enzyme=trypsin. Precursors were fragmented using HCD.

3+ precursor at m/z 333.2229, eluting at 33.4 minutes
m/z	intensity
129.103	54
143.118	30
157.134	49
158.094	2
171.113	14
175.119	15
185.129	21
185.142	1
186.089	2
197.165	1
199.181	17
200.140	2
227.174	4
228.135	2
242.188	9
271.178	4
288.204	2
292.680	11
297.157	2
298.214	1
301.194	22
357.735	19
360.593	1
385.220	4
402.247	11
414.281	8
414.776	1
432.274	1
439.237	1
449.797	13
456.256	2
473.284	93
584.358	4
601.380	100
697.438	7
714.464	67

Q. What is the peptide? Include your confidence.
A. VAILKANLR (0.99)

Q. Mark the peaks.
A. 175.119 (y1 +R), 288.204 (y2 +L), 402.247 (y3 +N), 473.284 (y4 +A), 601.380 (y5 +K), 301.194 (y5++), 714.464 (y6 +L), 357.735 (y6++), 414.281 (y7++ +I), 449.797 (y8++ +A), 171.113 (b2 +VA), 158.094 (y1-NH3), 271.178 (y2-NH3), 385.220 (y3-NH3), 456.256 (y4-NH3), 584.358 (y5-NH3), 292.680 (y5-NH3++), 697.438 (y6-NH3), 143.118 (a2), 157.134 (internal AI-CO), 185.129 (internal AI), 186.089 (internal AN), 199.181 (internal IL-CO), 200.140 (internal KA), 227.174 (internal IL), 228.135 (internal NL), 242.188 (internal LK), 298.214 (internal AIL)

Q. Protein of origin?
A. Transitional endoplasmic reticulum ATPase (VCP, P55072), residues 654 to 662.

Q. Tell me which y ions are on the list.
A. y1, y2, y3, y4, y5, y6, y7 and y8.

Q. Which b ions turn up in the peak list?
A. b2.